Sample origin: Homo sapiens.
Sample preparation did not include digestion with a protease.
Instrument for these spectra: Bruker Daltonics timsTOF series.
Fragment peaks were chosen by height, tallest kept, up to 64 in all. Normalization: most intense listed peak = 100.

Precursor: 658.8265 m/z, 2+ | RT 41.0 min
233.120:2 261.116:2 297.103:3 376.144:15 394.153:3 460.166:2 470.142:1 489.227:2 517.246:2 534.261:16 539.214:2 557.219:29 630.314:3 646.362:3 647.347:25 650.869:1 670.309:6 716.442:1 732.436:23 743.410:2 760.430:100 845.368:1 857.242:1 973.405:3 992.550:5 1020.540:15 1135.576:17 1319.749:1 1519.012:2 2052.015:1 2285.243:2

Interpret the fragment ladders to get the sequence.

The precursor at m/z 658.8265 with charge 2+ has a neutral mass of 1315.638 Da.

y series read C-terminus first; origin at water plus a proton (19.018):
y2 297.103: +278.085 = a gap (could be D + Y, or M + M(+15.99), in either order)
y3 460.166: +163.063 = Y
y4 557.219: +97.053 = P
y5 670.309: +113.090 = L/I
Taking the last y ion from MH+ leaves 646.34 = residues left unassigned

b series, N-terminal end first, starting from the mass of a proton (1.007):
b 534.261: +533.254 = residues left unassigned
b 647.347: +113.086 = L/I
b 760.430: +113.083 = L/I
b 1020.540: +260.110 = a gap (could be L/I + M(+15.99), or P + Y, in either order)
b 1135.576: +115.036 = D
Whole peptide (MH+, less water) minus the last b ion: 163.06 = Y

These steps get as far as {533.254}LLPYDY, leaving the gaps open. Mass does not tell L from I, so L stands for either.

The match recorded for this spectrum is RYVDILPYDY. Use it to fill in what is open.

533.254 = RYVD (calculated 533.260)
Peptide mass: 1315.645 Da (calculated).

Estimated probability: 99%
What each peak is: 261.12 [internal-PY] | 297.10 [y2] | 376.14 [internal-PYD] | 460.17 [y3] | 489.23 [internal-LPYD] | 534.26 [b4] | 539.21 [y4-H2O] | 557.22 [y4] | 630.31 [b5-NH3] | 647.35 [b5] | 670.31 [y5] | 732.44 [a6] | 743.41 [b6-NH3] | 760.43 [b6] | 992.55 [a8] | 1020.54 [b8] | 1135.58 [b9]